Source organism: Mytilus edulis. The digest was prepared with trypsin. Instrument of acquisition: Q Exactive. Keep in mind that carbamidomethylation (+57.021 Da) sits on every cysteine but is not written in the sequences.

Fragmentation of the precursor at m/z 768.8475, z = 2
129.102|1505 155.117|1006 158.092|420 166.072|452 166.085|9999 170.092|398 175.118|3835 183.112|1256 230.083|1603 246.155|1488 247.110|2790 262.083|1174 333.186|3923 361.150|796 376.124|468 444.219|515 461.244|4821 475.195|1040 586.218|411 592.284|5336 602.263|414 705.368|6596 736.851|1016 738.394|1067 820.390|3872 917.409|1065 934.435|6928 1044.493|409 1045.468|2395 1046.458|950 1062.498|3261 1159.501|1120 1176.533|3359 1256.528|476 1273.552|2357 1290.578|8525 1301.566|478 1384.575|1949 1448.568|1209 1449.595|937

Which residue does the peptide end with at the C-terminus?
Residue: arginine (R).

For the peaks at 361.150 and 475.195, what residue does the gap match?
The residue mass of asparagine (N) is 114.043, which matches the gap of 114.045.

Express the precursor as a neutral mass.
The m/z less the proton mass (1.00728), all multiplied by 2, is 1535.680 Da.

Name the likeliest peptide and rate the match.
  VM[Oxidation]NNQNDLMQSAR (prob. 99%)

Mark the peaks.
1290.578 y11, 934.435 y8, 705.368 y6, 592.284 y5, 461.244 y4, 333.186 y3, 820.390 y7, 175.118 y1, 1176.533 y10, 1062.498 y9, 247.110 b2, 1045.468 y9-NH3, 1273.552 y11-NH3, 246.155 y2, 183.112 b2-CH4SO, 262.083 int M[Oxidation]N, 1159.501 y10-NH3, 917.409 y8-NH3, 475.195 b4, 361.150 b3, 444.219 y4-NH3, 376.124 int M[Oxidation]NN, 158.092 y1-NH3, 1044.493 y9-H2O

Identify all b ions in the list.
b2, b3 and b4.

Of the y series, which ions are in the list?
y1, y2, y3, y4, y5, y6, y7, y8, y9, y10 and y11.

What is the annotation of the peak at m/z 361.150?
m/z 361.150 represents b3, namely the first 3 residues (VMN), charge 1+.